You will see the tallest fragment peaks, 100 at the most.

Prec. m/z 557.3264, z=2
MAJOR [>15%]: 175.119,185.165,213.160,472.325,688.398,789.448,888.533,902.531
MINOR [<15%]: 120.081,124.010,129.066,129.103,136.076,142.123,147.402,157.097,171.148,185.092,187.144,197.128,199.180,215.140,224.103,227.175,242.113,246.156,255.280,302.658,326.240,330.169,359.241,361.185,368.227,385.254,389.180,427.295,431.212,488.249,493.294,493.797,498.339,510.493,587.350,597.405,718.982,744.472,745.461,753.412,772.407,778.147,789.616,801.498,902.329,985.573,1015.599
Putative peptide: GAPSGFVLPIR
Chance of being right: 99%
Chemical formula: C52H84N14O13
Calculated monoisotopic mass: 1112.6342 Da
Cleavages seen: 8 of 10
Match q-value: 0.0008
Source protein: Formate--tetrahydrofolate ligase (LOC100821958, I1IQK7)
Protein's organism: Brachypodium distachyon
Observed mass: 1112.638 Da
Order taken from the database: G1-A2, P9-I10
Peaks accounted for: [(120.081, "Imm-F"), (129.066, "b2"), (175.119, "y1"), (368.227, "y3-NH3"), (385.254, "y3"), (493.294, "y9++"), (498.339, "y4"), (597.405, "y5"), (744.472, "y6"), (801.498, "y7"), (888.533, "y8"), (985.573, "y9")]
Probable co-eluting peptide: VLITTDLLAR (2+, m/z 557.85): b2 213.160, y2 246.156, b3 326.240, y3 359.241, y4 472.325, y5 587.350, y6 688.398, y7 789.448, y8 902.531

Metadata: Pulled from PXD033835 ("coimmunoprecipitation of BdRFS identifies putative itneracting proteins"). Organism(s): Brachypodium distachyon. Digestion enzyme: trypsin. For these measurements the instrument was Q Exactive HF and fragmentation was done by HCD.